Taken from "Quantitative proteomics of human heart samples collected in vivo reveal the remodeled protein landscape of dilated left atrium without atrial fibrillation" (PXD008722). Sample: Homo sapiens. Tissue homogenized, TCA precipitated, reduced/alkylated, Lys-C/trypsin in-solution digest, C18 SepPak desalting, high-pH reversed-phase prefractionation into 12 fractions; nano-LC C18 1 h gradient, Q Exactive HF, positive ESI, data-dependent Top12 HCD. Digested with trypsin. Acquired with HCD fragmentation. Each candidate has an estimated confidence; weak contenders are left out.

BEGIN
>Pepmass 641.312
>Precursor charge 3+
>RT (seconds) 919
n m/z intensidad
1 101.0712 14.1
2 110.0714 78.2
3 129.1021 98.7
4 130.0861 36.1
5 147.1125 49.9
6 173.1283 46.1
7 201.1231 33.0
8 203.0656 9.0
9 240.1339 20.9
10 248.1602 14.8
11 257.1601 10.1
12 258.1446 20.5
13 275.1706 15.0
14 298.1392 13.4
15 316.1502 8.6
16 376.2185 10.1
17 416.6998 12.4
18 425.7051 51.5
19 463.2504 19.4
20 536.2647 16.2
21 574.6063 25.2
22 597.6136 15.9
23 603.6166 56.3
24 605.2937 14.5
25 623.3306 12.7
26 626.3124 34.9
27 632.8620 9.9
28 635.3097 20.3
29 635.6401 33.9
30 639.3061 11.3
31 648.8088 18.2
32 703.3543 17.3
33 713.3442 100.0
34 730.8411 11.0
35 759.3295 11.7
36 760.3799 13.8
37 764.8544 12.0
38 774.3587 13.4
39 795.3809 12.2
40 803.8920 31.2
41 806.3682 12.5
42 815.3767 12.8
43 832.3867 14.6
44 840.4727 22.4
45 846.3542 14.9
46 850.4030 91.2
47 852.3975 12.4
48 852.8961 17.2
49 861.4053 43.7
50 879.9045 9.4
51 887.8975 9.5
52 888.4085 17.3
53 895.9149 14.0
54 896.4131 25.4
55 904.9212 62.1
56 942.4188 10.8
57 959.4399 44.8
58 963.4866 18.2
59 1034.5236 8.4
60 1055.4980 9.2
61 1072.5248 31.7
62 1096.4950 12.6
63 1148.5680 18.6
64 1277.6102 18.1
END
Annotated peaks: 147.1125: y1+ +K, 275.1706: y2+ +Q, 376.2185: y3+ +T, 463.2504: y4+ +S, 626.3124: y5+ +Y, 713.3442: y6+ +S, 850.4030: y7+ +H, 425.7051: y7++, 963.4866: y8+ +L, 1034.5236: y9+ +A, 1148.5680: y10+ +N, 1277.6102: y11+ +E, 639.3061: y11++, 703.3543: y12++ +K, 760.3799: y13++ +N, 803.8920: y14++ +S, 536.2647: y14+++, 861.4053: y15++ +D, 574.6063: y15+++, 904.9212: y16++ +S, 603.6166: y16+++, 201.1231: b2+ +LS, 316.1502: b3+ +D, 774.3587: b7+, 888.4085: b8+ +N, 959.4399: b9+ +A, 1072.5248: b10+ +L, 605.2937: b11++ +H, 648.8088: b12++ +S, 129.1021: y1-H2O+, 130.0861: y1-NH3+, 257.1601: y2-H2O+, 258.1446: y2-NH3+, 832.3867: y7-H2O+, 416.6998: y7-H2O++, 795.3809: y14-NH3++, 852.3975: y15-H2O++, 852.8961: y15-NH3++, 895.9149: y16-H2O++, 896.4131: y16-NH3++, 298.1392: b3-H2O+, 942.4188: b9-NH3+, 1055.4980: b10-NH3+, 764.8544: b14-H2O++, 815.3767: b15-H2O++, 879.9045: b16-NH3++, 173.1283: a2+, 635.3097: precursor-H2O+++, 635.6401: precursor-NH3+++, 203.0656: SD internal, 101.0712: immonium Q, 110.0714: immonium H
Putative peptide: LSDSNKENALHSYSTQK (firm, 99%)
Modified residues: none
Monoisotopic mass: 1920.9177 Da
Matched intensity: 89%
Organism: Homo sapiens
Order taken from the database: none